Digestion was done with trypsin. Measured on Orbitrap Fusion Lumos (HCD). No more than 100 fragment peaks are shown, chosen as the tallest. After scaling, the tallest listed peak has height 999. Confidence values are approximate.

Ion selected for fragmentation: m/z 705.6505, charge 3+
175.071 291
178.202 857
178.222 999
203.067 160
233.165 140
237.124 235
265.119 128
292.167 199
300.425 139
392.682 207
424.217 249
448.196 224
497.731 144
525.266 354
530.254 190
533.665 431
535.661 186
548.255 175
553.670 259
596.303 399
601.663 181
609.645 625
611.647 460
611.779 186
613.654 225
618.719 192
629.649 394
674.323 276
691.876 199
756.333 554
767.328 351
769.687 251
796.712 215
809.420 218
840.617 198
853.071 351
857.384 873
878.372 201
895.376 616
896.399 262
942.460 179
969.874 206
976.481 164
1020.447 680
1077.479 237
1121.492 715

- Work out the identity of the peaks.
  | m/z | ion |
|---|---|
| 175.071 | a2 |
| 203.067 | b2 |
| 237.124 | TY-CO internal |
| 265.119 | TY internal |
| 292.167 | y2-H2O |
| 424.217 | y3 |
| 448.196 | b8^2 |
| 497.731 | b9^2 |
| 525.266 | y4 |
| 548.255 | b10^2 |
| 596.303 | y5 |
| 756.333 | y6 |
| 767.328 | b7 |
| 857.384 | y7 |
| 895.376 | b8 |
| 1020.447 | y8 |
| 1077.479 | b10-H2O |
| 1121.492 | y9 |

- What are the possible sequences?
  {"DSYKSGEQVTYTC(cam)ATNYK": "99%"}

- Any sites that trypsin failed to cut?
  Missed cleavages: 1; C-terminal to K4.

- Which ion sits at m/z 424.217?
  The m/z 424.217 peak is y3, meaning the last 3 residues (NYK), charge 1+.

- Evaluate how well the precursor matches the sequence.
  We calculate m/z 705.6494, so the error is +1.6 ppm.

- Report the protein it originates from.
  Complement factor H (CFH, H9H3P6), residues 1006 to 1023 (other genes whose proteins hold it: 1).